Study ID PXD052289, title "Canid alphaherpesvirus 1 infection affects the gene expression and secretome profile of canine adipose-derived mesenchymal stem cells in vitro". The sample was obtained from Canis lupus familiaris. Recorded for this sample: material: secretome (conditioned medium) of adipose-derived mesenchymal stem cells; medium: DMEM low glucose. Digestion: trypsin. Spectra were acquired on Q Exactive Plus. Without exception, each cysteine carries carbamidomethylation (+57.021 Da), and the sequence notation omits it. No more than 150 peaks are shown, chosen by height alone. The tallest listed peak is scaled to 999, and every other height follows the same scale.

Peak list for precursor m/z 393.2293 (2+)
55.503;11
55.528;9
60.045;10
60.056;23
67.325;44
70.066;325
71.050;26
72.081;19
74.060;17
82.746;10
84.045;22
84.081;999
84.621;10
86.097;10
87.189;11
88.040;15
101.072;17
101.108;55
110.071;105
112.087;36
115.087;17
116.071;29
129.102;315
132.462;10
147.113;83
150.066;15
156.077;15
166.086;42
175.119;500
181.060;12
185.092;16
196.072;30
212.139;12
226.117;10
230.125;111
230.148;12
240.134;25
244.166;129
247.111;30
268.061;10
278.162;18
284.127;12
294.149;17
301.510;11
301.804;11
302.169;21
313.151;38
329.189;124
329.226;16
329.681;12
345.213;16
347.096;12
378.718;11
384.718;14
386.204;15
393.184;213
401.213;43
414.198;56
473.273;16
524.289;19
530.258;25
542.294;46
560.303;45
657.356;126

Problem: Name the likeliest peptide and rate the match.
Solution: KPSGATPK
Confidence in the match: firm
Close rivals: none found

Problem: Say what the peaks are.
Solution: [(147.113, "y1"), (244.166, "y2"), (345.213, "y3"), (473.273, "y5"), (560.303, "y6"), (657.356, "y7"), (542.294, "b6"), (129.102, "y1-H2O"), (101.108, "a1"), (384.718, "precursor-NH3 2+"), (313.151, "internal PSGA"), (414.198, "internal PSGAT"), (60.045, "immonium S"), (70.066, "immonium P"), (74.060, "immonium T"), (84.081, "immonium K-NH3")]

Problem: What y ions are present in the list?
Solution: y1, y2, y3, y5, y6 and y7.